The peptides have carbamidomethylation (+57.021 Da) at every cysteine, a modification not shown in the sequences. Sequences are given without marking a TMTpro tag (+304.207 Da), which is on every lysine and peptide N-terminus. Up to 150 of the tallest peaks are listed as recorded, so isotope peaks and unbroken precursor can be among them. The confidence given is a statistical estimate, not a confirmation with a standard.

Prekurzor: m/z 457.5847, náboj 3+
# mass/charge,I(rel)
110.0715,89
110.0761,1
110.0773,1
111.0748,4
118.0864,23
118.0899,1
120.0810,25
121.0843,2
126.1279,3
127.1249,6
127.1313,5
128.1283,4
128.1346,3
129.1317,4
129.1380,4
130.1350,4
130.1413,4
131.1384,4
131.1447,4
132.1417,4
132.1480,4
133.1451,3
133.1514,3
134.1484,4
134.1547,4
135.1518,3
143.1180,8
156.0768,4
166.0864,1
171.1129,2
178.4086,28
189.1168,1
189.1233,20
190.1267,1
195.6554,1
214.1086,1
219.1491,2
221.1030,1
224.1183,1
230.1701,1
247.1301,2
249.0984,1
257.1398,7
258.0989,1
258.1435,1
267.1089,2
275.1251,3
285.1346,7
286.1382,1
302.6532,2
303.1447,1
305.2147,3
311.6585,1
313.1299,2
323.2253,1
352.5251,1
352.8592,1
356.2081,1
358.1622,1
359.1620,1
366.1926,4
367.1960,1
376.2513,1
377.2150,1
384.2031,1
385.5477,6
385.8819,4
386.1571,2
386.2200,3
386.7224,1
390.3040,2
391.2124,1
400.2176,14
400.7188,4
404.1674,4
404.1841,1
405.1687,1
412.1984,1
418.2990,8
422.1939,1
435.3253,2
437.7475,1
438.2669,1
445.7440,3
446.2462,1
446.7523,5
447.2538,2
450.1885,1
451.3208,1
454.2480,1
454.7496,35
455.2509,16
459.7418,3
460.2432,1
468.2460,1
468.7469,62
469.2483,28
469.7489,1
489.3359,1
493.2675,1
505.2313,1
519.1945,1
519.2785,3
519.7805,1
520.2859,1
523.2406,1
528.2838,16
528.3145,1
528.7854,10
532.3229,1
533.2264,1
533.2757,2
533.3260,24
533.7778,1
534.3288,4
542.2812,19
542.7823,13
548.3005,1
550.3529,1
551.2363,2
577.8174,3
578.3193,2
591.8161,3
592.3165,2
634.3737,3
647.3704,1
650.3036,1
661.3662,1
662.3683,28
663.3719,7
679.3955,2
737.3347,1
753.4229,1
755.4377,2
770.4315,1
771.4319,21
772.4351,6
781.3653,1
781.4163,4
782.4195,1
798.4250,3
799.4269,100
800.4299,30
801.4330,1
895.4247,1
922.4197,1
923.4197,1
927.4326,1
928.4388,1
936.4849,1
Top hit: IDEHHFVAV - 0.99
Mods: only the fixed ones
Molecular formula: C57[13C]7H96N14[15N]2O17
Calculated monoisotopic mass: 1369.7315 Da
Precursor mass error: +0.6 ppm
Bond coverage: 8 of 8
Protein: L-aminoadipate-semialdehyde dehydrogenase-phosphopantetheinyl transferase (AASDHPPT, Q9NRN7)
Protein's organism: Homo sapiens
Neutral mass: 1369.732 Da
Order not fixed by the main ion series: none
Ions assigned: 118.0864 = y1; 189.1233 = y2; 418.2990 = b1; 533.3260 = b2; 662.3683 = b3; 799.4269 = b4; 400.2176 = b4++; 936.4849 = b5; 468.7469 = b5++; 542.2812 = b6++; 591.8161 = b7++; 171.1129 = y2-H2O; 781.4163 = b4-H2O; 391.2124 = b4-H2O++; 459.7418 = b5-H2O++; 533.2757 = b6-H2O++; 390.3040 = a1; 634.3737 = a3; 771.4319 = a4; 247.1301 = HH-CO internal; 249.0984 = EH-H2O internal; 257.1398 = HF-CO internal; 267.1089 = EH internal; 275.1251 = HH internal; 285.1346 = HF internal; 384.2031 = HFV internal; 386.1571 = EHH-H2O internal; 404.1674 = EHH internal; 422.1939 = HHF internal; 519.1945 = DEHH internal; 551.2363 = EHHF internal; 110.0715 = immonium H; 120.0810 = immonium F; 305.2147 = cleaved tag; 126.1279 = reporter ion; 127.1249 = reporter ion; 127.1313 = reporter ion; 128.1283 = reporter ion; 128.1346 = reporter ion; 129.1317 = reporter ion; 129.1380 = reporter ion; 130.1350 = reporter ion; 130.1413 = reporter ion; 131.1384 = reporter ion; 131.1447 = reporter ion; 132.1417 = reporter ion; 132.1480 = reporter ion; 133.1451 = reporter ion; 133.1514 = reporter ion; 134.1484 = reporter ion; 134.1547 = reporter ion; 135.1518 = reporter ion; 111.0748 = immonium H iso1; 121.0843 = immonium F iso1; 190.1267 = y2 iso1; 258.1435 = HF-CO internal iso1; 286.1382 = HF internal iso1; 400.7188 = b4++ iso1; 405.1687 = EHH internal iso1; 460.2432 = b5-H2O++ iso1; 469.2483 = b5++ iso1; 469.7489 = b5++ iso2; 533.7778 = b6-H2O++ iso1; 534.3288 = b2 iso1; 542.7823 = b6++ iso1; 592.3165 = b7++ iso1; 663.3719 = b3 iso1; 772.4351 = a4 iso1; 782.4195 = b4-H2O iso1; 800.4299 = b4 iso1; 801.4330 = b4 iso2

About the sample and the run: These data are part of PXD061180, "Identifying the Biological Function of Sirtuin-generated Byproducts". The sample analysed here came from Homo sapiens. Conditions of this sample: strain: HCT116; material: cell lysate; extract: soluble fraction after 48-58 °C heat gradient; multiplexed treatments: water control, O-acetyl-ADP-ribose, ADP-ribose, nicotinamide, NAD, AMP (1 mM each). For digestion, trypsin was used. Setup: Orbitrap Fusion Lumos, HCD.